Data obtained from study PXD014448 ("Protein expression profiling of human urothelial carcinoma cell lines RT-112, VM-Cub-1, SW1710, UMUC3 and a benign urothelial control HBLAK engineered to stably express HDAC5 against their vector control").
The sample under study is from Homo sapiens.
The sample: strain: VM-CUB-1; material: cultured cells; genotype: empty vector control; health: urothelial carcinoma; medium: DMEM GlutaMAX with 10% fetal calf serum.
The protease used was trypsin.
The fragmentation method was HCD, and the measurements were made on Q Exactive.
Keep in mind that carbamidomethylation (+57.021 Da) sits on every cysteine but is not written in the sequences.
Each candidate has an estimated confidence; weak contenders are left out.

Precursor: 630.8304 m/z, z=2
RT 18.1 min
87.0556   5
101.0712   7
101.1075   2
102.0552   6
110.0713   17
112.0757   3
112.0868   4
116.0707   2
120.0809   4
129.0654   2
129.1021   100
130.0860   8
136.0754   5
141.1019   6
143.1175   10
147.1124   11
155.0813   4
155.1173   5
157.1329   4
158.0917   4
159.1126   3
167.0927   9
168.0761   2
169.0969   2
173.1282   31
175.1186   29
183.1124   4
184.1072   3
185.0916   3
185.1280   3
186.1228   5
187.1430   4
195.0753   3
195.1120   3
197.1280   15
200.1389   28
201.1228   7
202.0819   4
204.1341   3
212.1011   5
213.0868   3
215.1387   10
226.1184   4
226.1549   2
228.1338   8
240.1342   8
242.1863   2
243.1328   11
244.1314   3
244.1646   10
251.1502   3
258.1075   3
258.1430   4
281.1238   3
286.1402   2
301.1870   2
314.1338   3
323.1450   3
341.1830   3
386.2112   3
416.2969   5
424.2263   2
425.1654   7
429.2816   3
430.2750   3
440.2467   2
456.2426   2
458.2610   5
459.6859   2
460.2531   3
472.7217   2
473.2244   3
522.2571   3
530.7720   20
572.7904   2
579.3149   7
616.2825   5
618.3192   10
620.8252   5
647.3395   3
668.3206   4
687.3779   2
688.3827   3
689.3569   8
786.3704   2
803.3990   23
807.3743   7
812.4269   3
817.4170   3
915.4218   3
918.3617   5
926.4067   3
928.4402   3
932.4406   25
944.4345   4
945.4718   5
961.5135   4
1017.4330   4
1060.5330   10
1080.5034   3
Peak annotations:
m/z 175.12: y_1
m/z 460.25: y_4
m/z 618.32: y_6
m/z 689.36: y_7
m/z 803.40: y_8
m/z 932.44: y_9
m/z 1060.53: y_10
m/z 530.77: y_10(2+)
m/z 201.12: b_2
m/z 458.26: b_4
m/z 158.09: y_1-17
m/z 786.37: y_8-17
m/z 915.42: y_9-17
m/z 522.26: y_10-17(2+)
m/z 183.11: b_2-18
m/z 440.25: b_4-18
m/z 173.13: a_2
m/z 228.13: int AGV
m/z 286.14: int GVE
m/z 87.06: N immonium
m/z 101.11: K immonium
m/z 102.06: E immonium
m/z 112.09: R-17 immonium
Ranked matches:
#1 SIKENASAGVER: 0.99
PTMs: none
Precursor mass error: -0.6 ppm
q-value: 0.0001
Protein: Ras-related protein Rab-13 (RAB13, P51153)
Protein positions: 105-116